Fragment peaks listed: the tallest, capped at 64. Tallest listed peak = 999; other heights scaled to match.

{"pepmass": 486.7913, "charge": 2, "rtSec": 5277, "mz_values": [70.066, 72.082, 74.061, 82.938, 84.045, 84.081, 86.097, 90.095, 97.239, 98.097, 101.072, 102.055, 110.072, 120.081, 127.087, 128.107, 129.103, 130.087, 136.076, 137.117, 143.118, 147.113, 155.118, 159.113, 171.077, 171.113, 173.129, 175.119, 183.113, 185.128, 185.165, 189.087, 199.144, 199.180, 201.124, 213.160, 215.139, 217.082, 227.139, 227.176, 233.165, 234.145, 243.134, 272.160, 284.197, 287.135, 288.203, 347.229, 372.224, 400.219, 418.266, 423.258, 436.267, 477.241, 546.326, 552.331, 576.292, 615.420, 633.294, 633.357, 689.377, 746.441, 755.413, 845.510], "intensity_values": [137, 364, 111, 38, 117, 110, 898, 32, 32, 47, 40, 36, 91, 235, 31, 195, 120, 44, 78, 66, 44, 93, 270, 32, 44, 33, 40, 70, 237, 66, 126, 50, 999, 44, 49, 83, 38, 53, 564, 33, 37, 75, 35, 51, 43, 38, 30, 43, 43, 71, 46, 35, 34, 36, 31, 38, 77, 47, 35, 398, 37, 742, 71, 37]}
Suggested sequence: (+26.02)-TVISQALSK
ID confidence: 0.70
Next best: nothing close
Neutral mass: 971.568 Da
Peak identities: immonium V = 72.082, immonium T = 74.061, immonium Q-NH3 = 84.045, immonium K-NH3 = 84.081, immonium L/I = 86.097, immonium Q = 101.072, y1-H2O+ = 129.103, y1-NH3+ = 130.087, y1+ = 147.113, int(AL) = 185.128, int(VI-CO) = 185.165, a2+ = 199.144, y4-NH3++ = 201.124, int(VI) = 213.160, b2+ = 227.139, y2+ = 234.145, int(ALS) = 272.160, int(SQA) = 287.135, y3+ = 347.229, int(ISQA) = 400.219, y4+ = 418.266, y8++ = 423.258, y5+ = 546.326, y6+ = 633.357, y7+ = 746.441, y8+ = 845.510

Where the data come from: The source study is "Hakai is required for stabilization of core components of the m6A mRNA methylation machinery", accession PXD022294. The sample analysed here came from Drosophila melanogaster. Proteins were proteolysed with trypsin. Instrument: Q Exactive Plus; fragmentation: HCD.